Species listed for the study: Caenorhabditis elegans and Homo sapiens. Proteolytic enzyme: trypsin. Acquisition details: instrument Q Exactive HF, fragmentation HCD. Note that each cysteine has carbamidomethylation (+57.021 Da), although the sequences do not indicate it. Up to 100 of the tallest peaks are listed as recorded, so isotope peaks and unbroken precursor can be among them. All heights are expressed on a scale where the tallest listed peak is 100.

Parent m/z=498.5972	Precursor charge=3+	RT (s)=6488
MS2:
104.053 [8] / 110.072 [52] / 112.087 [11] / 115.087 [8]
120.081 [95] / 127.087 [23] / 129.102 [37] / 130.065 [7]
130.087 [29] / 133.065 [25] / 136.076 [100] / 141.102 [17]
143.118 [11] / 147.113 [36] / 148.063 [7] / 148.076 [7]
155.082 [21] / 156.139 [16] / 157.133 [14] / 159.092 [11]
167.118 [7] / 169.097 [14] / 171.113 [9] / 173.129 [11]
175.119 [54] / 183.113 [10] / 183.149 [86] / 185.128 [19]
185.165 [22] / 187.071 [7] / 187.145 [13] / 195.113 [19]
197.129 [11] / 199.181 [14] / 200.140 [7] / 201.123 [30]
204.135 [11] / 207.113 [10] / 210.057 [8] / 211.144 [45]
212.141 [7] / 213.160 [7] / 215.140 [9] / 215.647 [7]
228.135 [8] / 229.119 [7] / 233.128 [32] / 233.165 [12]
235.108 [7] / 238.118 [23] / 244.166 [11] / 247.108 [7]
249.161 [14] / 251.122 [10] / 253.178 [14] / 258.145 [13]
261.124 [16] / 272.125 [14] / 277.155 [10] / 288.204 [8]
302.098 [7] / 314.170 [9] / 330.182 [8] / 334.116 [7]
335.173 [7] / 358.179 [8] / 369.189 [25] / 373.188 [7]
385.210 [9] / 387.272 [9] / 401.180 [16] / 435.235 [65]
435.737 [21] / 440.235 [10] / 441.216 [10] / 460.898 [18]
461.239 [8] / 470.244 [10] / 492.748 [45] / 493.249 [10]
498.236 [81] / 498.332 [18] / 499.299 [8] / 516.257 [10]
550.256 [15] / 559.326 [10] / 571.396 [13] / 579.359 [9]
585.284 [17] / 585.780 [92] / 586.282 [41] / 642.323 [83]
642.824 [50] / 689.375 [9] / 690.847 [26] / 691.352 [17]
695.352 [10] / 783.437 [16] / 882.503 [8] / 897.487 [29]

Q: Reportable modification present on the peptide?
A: No reportable modification.

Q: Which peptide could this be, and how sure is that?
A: LPLADDYFEVRR, 99%

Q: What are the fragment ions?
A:
| m/z | ion |
|---|---|
| 112.087 | Imm-R-NH3 |
| 120.081 | Imm-F |
| 136.076 | Imm-Y |
| 157.133 | internal LA-CO |
| 175.119 | y1 |
| 183.149 | a2 |
| 185.128 | internal LA |
| 187.071 | internal AD |
| 201.123 | internal EV-CO |
| 211.144 | b2 |
| 215.647 | y3(2+) |
| 229.119 | internal EV |
| 302.098 | internal ADD |
| 435.235 | y6(2+) |
| 435.737 | y6(2+) 13C |
| 460.898 | y11(3+) |
| 492.748 | y7(2+) |
| 493.249 | y7(2+) 13C |
| 550.256 | y8(2+) |
| 559.326 | y4 |
| 585.780 | y9(2+) |
| 586.282 | y9(2+) 13C |
| 642.323 | y10(2+) |
| 642.824 | y10(2+) 13C |
| 689.375 | y5-NH3 |
| 690.847 | y11(2+) |
| 691.352 | y11(2+) 13C |